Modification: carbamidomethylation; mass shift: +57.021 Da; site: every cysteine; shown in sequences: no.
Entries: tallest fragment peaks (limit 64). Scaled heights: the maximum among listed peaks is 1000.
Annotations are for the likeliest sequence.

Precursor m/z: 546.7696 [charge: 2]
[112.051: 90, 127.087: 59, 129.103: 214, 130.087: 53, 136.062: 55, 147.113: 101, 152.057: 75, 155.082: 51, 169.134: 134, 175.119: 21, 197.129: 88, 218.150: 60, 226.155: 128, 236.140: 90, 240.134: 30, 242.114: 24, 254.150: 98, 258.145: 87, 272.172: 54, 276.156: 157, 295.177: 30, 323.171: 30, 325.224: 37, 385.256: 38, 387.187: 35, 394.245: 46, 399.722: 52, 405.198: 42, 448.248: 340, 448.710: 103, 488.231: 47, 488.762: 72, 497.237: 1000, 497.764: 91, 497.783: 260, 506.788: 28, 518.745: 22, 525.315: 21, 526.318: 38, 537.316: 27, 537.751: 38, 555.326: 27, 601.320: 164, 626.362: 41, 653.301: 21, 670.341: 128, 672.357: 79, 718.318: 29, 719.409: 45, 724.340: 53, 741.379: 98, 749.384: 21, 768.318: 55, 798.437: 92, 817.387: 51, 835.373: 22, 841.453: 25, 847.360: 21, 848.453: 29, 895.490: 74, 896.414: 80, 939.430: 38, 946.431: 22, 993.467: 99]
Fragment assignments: 129.10 y1-H2O | 130.09 y1-NH3 | 147.11 y1 | 258.15 y2-H2O | 276.16 y2 | 718.32 b7 | 749.38 y6 | 817.39 b8 | 946.43 b9
Sequence: AQSGPYNVEK [likely]

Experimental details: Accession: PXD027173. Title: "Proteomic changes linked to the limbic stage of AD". Organism(s): Homo sapiens. Recorded for this sample: material: brain tissue, entorhinal cortex; clinical group: Alzheimer's disease (Braak stage III-IV); extract: Fe(III)-IMAC phosphopeptide enrichment. Enzyme used for proteolysis: trypsin. Fragmentation: HCD; instrument: Q Exactive HF.